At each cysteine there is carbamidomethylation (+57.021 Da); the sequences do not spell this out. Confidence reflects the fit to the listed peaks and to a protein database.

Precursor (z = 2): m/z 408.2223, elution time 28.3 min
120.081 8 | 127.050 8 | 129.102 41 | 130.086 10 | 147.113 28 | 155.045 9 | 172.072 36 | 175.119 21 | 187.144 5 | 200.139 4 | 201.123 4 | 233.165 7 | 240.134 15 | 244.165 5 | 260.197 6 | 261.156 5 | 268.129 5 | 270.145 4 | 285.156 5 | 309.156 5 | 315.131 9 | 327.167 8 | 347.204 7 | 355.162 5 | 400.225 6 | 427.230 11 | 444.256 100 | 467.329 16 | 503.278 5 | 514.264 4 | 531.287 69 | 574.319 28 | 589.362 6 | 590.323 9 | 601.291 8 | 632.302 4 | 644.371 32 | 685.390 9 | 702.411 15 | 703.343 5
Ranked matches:
1. GNLSPTAR	confident, 99%
Elemental formula: C33H58N12O12 | Error: +0.4 ppm | Explained intensity: 53% | Backbone bonds with an ion: 5 of 7 | Order not shown by the fragments: G1-N2, T6-A7
Marked peaks: 175.119 y1; 347.204 y3; 444.256 y4; 531.287 y5; 644.371 y6; 172.072 b2; 285.156 b3; 427.230 y4-NH3; 514.264 y5-NH3; 155.045 b2-NH3; 268.129 b3-NH3; 355.162 b4-NH3; 201.123 int(LS); 270.145 int(PTA)

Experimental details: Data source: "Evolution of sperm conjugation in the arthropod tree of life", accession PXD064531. Conditions of this sample: organism: Cuerna striata; material: spermatostyles (pooled from several males); extract: SDS-PAGE gel slice, in-gel tryptic digest; fraction: gel slice 2. Proteolysis: trypsin. The instrument was Orbitrap Fusion Lumos.